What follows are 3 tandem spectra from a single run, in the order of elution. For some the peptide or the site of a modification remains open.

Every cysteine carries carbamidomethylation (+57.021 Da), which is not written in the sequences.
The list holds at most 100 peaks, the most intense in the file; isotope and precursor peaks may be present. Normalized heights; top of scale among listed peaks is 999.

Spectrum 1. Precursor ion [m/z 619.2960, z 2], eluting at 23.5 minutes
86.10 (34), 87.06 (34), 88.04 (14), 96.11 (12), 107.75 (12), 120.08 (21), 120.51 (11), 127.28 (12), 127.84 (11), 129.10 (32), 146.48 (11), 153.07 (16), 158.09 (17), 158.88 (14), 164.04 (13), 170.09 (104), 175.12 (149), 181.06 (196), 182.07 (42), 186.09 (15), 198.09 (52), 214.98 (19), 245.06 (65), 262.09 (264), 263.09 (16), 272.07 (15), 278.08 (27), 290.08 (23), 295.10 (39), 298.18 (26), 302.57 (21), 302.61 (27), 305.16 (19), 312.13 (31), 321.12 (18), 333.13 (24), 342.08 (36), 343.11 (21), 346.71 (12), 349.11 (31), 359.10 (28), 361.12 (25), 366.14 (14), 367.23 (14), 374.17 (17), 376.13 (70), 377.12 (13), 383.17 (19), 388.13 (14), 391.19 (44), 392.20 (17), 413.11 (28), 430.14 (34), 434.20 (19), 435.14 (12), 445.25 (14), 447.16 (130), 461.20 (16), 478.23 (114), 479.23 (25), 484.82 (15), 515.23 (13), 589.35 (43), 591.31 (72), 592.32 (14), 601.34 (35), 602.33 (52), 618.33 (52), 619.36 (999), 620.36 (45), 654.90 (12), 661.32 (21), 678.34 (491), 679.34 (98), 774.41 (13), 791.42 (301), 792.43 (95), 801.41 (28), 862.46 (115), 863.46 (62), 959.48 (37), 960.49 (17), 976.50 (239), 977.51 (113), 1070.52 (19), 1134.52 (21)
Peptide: no peptide assigned

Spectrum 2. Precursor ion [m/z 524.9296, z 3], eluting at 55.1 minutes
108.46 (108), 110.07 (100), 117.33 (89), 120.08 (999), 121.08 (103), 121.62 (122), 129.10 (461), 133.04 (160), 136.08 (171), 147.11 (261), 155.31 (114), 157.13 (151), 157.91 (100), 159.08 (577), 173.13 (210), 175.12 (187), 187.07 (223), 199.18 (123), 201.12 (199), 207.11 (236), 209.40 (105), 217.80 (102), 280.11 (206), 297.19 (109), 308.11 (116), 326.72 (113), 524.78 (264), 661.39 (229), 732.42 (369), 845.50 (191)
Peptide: DASFCFLAGSKLEK - fairly high
Mass error: +1.0 ppm | Matched intensity: 60% | Residues whose order the peaks leave open: D1-A2, S3-F6, G9-E13
Marked peaks: [(147.11, "y1"), (661.39, "y6"), (732.42, "y7"), (845.50, "y8"), (187.07, "b2"), (129.10, "y1-H2O"), (159.08, "a2"), (280.11, "internal FC-CO"), (308.11, "internal FC"), (120.08, "immonium F"), (133.04, "immonium C(cam)"), (121.08, "immonium F isotope")]

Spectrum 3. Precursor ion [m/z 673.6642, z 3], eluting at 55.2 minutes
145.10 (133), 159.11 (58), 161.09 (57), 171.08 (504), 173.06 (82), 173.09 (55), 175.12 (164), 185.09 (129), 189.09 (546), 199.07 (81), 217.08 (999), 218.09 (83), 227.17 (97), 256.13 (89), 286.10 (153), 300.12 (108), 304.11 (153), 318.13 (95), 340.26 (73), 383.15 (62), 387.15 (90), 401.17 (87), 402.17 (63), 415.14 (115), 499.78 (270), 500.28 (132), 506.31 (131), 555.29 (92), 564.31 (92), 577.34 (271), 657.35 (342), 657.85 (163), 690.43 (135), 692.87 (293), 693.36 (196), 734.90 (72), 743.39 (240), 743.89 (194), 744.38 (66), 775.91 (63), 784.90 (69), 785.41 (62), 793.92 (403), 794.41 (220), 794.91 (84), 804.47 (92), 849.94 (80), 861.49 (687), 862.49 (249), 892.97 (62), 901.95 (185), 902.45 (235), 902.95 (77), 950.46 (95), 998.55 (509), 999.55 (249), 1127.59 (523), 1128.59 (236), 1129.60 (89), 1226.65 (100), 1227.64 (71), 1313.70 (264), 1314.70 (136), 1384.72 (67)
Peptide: none found

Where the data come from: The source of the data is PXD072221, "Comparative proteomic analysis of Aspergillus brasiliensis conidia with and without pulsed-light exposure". This sample is of Aspergillus brasiliensis CBS 101740 origin. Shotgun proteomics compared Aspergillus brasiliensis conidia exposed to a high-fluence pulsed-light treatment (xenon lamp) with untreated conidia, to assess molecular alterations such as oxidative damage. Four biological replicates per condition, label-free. The sample: strain: CBS 101740; material: conidia; treatment: untreated control; dose: 0 J/cm2. The proteins had been digested by trypsin. The experiment used Q Exactive HF as its mass spectrometer.